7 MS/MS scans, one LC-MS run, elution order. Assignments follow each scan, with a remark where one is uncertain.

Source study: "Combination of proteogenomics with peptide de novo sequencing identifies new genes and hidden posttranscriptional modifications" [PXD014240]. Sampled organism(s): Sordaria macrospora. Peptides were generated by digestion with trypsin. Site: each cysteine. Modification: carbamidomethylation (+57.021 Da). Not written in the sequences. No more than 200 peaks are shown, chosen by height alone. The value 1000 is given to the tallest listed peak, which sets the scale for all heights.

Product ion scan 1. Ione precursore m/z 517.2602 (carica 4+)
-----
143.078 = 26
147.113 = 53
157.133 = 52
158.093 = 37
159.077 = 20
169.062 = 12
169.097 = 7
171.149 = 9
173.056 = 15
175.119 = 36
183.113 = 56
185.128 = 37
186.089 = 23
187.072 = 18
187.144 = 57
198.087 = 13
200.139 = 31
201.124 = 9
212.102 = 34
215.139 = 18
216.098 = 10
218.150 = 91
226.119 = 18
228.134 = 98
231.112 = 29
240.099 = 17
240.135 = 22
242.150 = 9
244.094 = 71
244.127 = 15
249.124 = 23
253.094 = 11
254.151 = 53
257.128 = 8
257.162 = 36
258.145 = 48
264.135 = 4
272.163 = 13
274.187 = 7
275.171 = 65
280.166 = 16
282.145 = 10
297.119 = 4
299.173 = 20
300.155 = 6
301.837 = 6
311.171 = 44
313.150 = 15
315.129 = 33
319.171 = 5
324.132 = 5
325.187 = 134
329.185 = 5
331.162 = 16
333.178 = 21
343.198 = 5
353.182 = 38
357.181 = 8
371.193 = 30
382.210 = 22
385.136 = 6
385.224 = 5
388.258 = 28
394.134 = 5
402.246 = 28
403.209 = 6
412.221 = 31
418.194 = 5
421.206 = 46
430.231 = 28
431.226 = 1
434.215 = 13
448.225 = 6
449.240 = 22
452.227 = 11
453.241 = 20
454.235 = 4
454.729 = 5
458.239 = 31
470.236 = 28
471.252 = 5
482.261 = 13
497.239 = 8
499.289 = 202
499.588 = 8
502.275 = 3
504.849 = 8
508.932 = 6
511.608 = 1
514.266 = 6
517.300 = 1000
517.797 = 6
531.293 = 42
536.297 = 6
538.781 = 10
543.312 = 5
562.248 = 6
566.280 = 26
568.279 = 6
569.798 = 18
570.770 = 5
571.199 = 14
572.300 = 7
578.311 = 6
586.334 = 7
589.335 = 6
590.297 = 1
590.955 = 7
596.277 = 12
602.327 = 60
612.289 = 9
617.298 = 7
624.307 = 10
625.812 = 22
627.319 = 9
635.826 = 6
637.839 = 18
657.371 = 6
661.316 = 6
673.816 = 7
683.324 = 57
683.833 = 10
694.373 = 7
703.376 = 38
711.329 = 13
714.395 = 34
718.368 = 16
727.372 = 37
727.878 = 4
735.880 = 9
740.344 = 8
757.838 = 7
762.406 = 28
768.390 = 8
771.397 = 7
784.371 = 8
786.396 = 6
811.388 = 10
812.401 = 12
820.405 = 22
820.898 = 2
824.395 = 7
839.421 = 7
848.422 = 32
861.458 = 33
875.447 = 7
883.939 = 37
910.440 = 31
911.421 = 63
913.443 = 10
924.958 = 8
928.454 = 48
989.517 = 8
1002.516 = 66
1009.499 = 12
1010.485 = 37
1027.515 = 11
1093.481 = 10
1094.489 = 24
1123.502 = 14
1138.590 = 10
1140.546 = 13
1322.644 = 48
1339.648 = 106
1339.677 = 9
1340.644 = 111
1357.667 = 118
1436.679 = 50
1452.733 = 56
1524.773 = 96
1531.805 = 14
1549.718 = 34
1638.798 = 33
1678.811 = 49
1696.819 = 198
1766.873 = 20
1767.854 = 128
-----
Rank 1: not identified

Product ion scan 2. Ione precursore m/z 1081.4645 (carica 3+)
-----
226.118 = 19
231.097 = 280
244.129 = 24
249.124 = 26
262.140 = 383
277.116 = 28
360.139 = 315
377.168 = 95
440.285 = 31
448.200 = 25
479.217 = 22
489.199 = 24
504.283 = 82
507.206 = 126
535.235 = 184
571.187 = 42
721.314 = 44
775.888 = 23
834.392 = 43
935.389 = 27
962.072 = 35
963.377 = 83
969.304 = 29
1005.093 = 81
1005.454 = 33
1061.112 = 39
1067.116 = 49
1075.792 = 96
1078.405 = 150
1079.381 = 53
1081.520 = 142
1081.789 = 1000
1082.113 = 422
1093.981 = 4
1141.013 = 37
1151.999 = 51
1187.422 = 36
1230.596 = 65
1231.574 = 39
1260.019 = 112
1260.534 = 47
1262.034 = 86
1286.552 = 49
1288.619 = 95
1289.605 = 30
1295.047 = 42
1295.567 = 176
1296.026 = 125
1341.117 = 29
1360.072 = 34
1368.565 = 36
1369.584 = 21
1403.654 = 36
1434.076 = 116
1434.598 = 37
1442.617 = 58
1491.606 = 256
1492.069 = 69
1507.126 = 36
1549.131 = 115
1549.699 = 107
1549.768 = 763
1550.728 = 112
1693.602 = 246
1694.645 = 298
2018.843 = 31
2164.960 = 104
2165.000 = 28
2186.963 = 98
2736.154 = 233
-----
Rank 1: TEEFFATDDGEGAWDYRPEGILWSADDK with a sodium ion in place of a proton (+21.982 Da); the site is not settled (90%)
From protein: Dipeptidyl-peptidase V (SMACR_04565, A0A8S9A5Q7)
Fragment ions: y2 262.14, y3 377.17, y4 448.20, y5 535.24, y6 721.31, y7 834.39, y11 1230.60, y13 1549.77, y19 2165.00, y23 2+ 1295.05, y24 2736.15, y24 2+ 1368.57, b2 231.10, b3 360.14, b4 507.21, b8 963.38, b9 1078.41, b15 1693.60, y2-H2O 244.13, y23-NH3 2+ 1286.55, y24-NH3 2+ 1360.07, b4-H2O 489.20, precursor-NH3 3+ 1075.79, internal EF-CO 249.12, internal EF 277.12

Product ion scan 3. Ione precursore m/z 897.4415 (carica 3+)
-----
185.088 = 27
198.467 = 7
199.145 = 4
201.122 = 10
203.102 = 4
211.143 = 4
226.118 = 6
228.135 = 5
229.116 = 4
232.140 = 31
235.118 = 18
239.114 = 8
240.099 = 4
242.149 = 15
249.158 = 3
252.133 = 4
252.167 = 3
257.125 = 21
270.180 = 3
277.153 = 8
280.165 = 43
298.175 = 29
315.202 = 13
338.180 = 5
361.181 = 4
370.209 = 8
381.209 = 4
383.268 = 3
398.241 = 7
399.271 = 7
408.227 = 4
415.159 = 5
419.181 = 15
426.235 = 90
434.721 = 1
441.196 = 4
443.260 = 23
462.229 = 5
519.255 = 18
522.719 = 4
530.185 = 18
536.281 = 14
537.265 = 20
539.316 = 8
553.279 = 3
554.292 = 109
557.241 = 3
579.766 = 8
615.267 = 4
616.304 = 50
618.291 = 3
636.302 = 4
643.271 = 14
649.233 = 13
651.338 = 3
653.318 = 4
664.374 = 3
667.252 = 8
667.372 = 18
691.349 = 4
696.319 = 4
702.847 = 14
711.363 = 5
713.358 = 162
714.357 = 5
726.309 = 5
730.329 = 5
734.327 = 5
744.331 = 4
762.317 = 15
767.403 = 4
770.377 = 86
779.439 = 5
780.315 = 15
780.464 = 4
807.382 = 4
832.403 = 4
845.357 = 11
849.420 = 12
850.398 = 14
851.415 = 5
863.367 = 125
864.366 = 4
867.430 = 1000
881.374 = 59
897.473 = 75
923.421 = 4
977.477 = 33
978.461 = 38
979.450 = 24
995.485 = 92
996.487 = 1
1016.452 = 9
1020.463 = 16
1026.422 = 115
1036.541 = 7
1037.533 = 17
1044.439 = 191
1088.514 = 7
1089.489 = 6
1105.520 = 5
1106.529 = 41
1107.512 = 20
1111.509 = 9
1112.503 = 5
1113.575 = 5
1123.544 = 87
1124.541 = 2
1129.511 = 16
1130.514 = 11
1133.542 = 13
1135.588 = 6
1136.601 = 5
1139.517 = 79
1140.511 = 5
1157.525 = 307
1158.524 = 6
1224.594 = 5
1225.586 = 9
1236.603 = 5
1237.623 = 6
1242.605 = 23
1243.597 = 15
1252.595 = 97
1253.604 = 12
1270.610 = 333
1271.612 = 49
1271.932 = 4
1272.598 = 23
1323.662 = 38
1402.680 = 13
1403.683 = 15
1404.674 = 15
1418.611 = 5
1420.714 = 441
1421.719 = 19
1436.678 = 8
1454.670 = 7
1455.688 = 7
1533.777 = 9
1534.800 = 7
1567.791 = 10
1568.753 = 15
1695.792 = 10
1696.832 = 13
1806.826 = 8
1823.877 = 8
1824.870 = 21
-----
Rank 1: HPW[+15.9949]DDITYLLPSLQQPGPPGTEGR (75%)
Fragment ions: y2 232.14, y3 361.18, y4 462.23, y5 519.26, y6 616.30, y7 713.36, y8 770.38, y9 867.43, y10 995.49, y11 1123.54, y13 1323.66, y14 1420.71, y15 2+ 767.40, b2 235.12, b5 667.25, b7 881.37, b7 2+ 441.20, b8 1044.44, b8 2+ 522.72, b9 1157.53, b10 1270.61, b15 1823.88, y9-H2O 849.42, y9-NH3 850.40, y10-H2O 977.48, y10-NH3 978.46, y11-NH3 1106.53, y14-NH3 1403.68, b3-H2O 419.18, b5-H2O 649.23, b6-H2O 762.32, b7-H2O 863.37, b8-H2O 1026.42, b9-H2O 1139.52, b10-H2O 1252.60, b12-H2O 1436.68, a8 1016.45, a10 1242.61, internal SL 201.12, internal LP 211.14, internal QP 226.12, internal DI 229.12, internal LQ 242.15, internal YL-CO 249.16, internal PGP 252.13, internal QQ 257.13, internal YL 277.15, internal LPS-H2O 280.17, internal LPS 298.18, internal LQQ 370.21, internal PW[+15.9949]D 415.16, internal PSLQ 426.24, internal PW[+15.9949]DD 530.19, internal PSLQQ 554.29, internal PW[+15.9949]DDI 643.27, y7 13C 714.36, b7-H2O 13C 864.37, y10 13C 996.49, y11 13C 1124.54, b9-H2O 13C 1140.51, b9 13C 1158.52, b10-H2O 13C 1253.60, b10 13C 1271.61, y14 13C 1421.72

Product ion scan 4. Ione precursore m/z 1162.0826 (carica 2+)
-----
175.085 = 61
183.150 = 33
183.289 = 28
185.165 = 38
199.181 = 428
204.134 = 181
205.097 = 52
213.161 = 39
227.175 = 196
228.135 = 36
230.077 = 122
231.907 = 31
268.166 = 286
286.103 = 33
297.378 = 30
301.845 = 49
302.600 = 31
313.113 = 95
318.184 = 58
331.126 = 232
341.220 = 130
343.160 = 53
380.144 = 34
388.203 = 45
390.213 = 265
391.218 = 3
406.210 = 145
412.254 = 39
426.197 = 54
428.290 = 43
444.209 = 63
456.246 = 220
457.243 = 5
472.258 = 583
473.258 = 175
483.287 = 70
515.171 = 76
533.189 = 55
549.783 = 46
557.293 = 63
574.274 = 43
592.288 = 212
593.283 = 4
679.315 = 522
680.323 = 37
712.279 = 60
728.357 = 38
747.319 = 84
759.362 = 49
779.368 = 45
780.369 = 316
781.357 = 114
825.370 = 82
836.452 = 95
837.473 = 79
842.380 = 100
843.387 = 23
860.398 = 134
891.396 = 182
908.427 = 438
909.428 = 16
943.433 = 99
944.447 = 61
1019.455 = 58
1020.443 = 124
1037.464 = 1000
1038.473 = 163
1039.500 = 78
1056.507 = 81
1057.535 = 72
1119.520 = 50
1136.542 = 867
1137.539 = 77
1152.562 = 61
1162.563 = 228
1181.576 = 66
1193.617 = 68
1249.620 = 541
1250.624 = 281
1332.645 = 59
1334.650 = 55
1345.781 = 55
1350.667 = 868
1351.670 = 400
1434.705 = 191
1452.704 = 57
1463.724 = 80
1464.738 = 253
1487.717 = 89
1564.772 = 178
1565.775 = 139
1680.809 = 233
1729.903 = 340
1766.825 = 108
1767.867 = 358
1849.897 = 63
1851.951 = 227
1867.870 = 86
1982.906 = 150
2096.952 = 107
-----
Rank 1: LINDTSDTLTLVEQTSWW[+15.9949]GK (45%) or LINDTSDTLTLVEQTSW[+15.9949]WGK (25%)
Too few site-determining ions to place the modification firmly.
Fragment ions for the first candidate: y2 204.13, y3 406.21, y4 592.29, y5 679.32, y6 780.37, y7 908.43, y8 1037.46, y9 1136.54, y10 1249.62, y11 1350.67, y12 1463.72, y13 1564.77, y15 1766.83, y16 1867.87, y17 1982.91, y18 2096.95, b2 227.18, b3 341.22, b4 456.25, b5 557.29, b7 759.36, b8 860.40, y4-H2O 574.27, y7-NH3 891.40, y8-H2O 1019.46, y8-NH3 1020.44, y9-NH3 1119.52, y11-H2O 1332.65, y16-H2O 1849.90, b8-H2O 842.38, b10-H2O 1056.51, a2 199.18, internal LV-CO 185.17, internal LV 213.16, internal IN 228.14, internal ND 230.08, internal NDT-H2O 313.11, internal NDT 331.13, internal IND 343.16, internal INDT 444.21, y5 13C 680.32, b8-H2O 13C 843.39, y7 13C 909.43, y8 13C 1038.47, y9 13C 1137.54, y10 13C 1250.62, y11 13C 1351.67, y13 13C 1565.78

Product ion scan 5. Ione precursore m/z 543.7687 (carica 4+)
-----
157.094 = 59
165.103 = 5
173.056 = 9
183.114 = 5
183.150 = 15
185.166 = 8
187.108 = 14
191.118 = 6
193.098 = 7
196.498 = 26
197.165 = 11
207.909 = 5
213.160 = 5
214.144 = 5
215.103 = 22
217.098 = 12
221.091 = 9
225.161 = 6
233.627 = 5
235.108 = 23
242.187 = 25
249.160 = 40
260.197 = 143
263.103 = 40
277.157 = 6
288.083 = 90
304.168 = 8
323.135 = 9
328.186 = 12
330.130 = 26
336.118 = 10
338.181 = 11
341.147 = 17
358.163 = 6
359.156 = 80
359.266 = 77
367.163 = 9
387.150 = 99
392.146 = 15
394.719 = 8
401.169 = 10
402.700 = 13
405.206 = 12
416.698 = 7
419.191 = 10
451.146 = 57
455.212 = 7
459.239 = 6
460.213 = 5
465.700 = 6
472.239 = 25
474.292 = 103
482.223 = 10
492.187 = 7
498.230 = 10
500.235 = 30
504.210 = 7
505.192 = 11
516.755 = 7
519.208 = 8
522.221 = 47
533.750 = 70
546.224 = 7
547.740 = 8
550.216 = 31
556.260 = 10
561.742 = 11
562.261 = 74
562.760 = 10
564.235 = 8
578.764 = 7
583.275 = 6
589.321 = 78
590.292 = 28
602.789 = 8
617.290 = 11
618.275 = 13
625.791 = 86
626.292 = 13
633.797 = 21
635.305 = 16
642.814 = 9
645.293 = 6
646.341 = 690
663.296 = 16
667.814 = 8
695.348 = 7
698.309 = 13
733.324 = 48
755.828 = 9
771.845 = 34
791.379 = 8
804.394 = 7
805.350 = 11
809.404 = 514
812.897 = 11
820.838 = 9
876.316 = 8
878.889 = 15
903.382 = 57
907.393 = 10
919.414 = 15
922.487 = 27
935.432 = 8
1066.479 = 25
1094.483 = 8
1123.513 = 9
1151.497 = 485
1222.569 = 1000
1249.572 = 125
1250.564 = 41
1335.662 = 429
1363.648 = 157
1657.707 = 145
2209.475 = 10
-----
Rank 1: GVFDELNLPAGVLYGDDVLK and a calcium ion in place of two protons (+37.947 Da), position not fixed by the fragments (40%)
Fragment ions: y2 260.20, y3 359.27, y4 474.29, y5 589.32, y6 646.34, y7 809.40, y7 2+ 405.21, y8 922.49, b3 304.17, b4 419.19, b10 1094.48, b11 1151.50, b13 1363.65, y2-H2O 242.19, a11 1123.51, a13 1335.66, internal GD 173.06, internal VL-CO 185.17, internal DV-CO 187.11, internal YG-CO 193.10, internal VL 213.16, internal DV 215.10, internal YG 221.09, internal FD-CO 235.11, internal LY-CO 249.16, internal FD 263.10, internal LY 277.16, internal GDD 288.08, internal DVL 328.19, internal DDV 330.13, internal YGD 336.12, internal GDDV 387.15, internal YGDD 451.15

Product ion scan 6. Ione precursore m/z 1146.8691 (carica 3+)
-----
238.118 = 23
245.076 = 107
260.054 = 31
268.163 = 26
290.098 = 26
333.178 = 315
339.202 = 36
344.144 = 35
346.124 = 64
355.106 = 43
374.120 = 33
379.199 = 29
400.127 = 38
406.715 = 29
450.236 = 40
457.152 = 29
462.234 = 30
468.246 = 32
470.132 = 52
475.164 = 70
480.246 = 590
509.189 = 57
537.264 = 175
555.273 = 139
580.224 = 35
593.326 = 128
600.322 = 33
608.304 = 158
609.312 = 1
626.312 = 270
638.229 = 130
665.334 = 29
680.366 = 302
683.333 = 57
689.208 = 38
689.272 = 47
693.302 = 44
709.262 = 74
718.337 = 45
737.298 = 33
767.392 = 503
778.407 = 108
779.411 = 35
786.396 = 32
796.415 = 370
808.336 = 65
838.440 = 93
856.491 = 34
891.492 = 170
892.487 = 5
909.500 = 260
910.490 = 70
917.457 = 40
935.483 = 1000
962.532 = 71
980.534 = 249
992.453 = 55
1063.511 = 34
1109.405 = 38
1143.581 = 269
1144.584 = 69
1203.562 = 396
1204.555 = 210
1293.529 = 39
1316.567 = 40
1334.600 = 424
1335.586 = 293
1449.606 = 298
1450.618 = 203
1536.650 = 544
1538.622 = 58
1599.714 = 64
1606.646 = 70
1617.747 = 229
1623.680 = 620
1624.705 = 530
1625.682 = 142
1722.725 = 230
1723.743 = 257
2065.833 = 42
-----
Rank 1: ASEGPLAGILAYTEDEVVSSDMN[-17.0265]GNPASSIFDAK (35%) or ASEGPLAGILAYTEDEVVSSDMNGN[-17.0265]PASSIFDAK (35%)
Too few site-determining ions to place the modification firmly.
Fragment ions for the first candidate: y3 333.18, y4 480.25, y5 593.33, y6 680.37, y7 767.39, y8 838.44, y9 935.48, y9 2+ 468.25, y12 1203.56, y13 1334.60, y14 1449.61, y15 1536.65, y16 1623.68, y17 1722.73, b6 555.27, b7 626.31, b8 683.33, b9 796.42, b10 909.50, b11 980.53, b12 1143.58, b16 1617.75, y4-H2O 462.23, y9-H2O 917.46, y13-H2O 1316.57, y16-NH3 1606.65, b6-H2O 537.26, b7-H2O 608.30, b8-H2O 665.33, b9-H2O 778.41, b10-H2O 891.49, b11-H2O 962.53, internal ED 245.08, internal GPL 268.16, internal SSD 290.10, internal GPLA 339.20, internal DEV 344.14, internal TED 346.12, internal EDE 374.12, internal MN[-17.0265]GN 400.13, internal TEDE 475.16, internal YTED 509.19, b7-H2O 13C 609.31, b9-H2O 13C 779.41, b12 13C 1144.58, y12 13C 1204.56, y14 13C 1450.62, y17 13C 1723.74

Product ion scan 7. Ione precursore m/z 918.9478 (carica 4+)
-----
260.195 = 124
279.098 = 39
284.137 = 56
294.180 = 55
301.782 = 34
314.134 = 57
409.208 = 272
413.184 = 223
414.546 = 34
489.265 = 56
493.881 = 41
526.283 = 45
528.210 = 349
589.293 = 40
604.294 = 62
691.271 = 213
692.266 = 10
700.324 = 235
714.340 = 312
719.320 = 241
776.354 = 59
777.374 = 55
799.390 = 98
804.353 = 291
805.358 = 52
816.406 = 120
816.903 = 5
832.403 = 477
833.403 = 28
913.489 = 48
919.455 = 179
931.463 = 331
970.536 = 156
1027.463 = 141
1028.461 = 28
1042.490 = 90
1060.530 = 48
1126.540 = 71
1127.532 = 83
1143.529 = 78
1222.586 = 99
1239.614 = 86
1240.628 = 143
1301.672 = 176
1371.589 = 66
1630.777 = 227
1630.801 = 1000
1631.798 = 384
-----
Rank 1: W[+31.9898]IGPEVPSEVLPWEDYIPPVDYQVIDDNDIK (35%)
Fragment ions: y2 260.20, y4 489.27, y5 604.29, y6 719.32, y7 832.40, y8 931.46, y10 1222.59, y14 1630.80, b6 714.34, b9 1027.46, b10 1126.54, b11 1239.61, y9-NH3 1042.49, internal DY 279.10, internal PW 284.14, internal PPV 294.18, internal PSE 314.13, internal PPVD 409.21, internal PSEVL 526.28, internal PWED 528.21, internal PWEDY 691.27, internal PPVDYQ 700.32, internal PWEDYI 804.35, internal PWEDYI 13C 805.36, y7 13C 833.40, b9 13C 1028.46, y14 13C 1631.80